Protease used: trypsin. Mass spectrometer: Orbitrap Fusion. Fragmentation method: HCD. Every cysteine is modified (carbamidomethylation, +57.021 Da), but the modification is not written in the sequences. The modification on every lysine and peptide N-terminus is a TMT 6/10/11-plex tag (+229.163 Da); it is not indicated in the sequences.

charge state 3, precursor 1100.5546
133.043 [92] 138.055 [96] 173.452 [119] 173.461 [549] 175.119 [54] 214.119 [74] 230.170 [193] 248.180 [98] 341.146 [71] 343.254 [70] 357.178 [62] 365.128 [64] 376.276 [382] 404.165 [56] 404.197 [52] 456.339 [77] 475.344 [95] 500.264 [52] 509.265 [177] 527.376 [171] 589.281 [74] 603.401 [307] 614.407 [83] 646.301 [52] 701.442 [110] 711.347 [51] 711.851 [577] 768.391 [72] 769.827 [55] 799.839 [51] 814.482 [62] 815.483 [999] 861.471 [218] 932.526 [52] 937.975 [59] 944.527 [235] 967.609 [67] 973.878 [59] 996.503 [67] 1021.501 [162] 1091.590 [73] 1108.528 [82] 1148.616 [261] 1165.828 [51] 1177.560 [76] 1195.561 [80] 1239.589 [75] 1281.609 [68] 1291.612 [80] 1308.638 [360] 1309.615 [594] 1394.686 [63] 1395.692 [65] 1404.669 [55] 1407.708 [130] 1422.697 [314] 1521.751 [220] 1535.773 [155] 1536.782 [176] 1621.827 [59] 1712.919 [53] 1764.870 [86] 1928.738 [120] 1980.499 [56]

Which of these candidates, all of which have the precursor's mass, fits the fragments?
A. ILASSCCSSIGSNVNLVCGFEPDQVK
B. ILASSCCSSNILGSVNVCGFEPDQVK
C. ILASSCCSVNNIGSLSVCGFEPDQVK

Option B. Matched fragment ions of the b and y series: 19 for A, 23 for B and 17 for C.

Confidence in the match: very strong, 99%
What each peak is:
376.28,y1
475.34,y2
603.40,y3
815.48,y5
944.53,y6
1091.59,y7
1148.62,y8
1308.64,y9
1407.71,y10
1521.75,y11
1764.87,y14
343.25,b1
456.34,b2
527.38,b3
614.41,b4
701.44,b5
861.47,b6
1021.50,b7
1108.53,b8
1195.56,b9
1309.62,b10
1422.70,b11
1535.77,b12
1177.56,b9-H2O
1291.61,b10-H2O
1404.67,b11-H2O
1281.61,a10
214.12,internal-VN
341.15,internal-PDQ
365.13,internal-CGF
133.04,Imm-C(cam)
230.17,tag ion
1536.78,b12 13C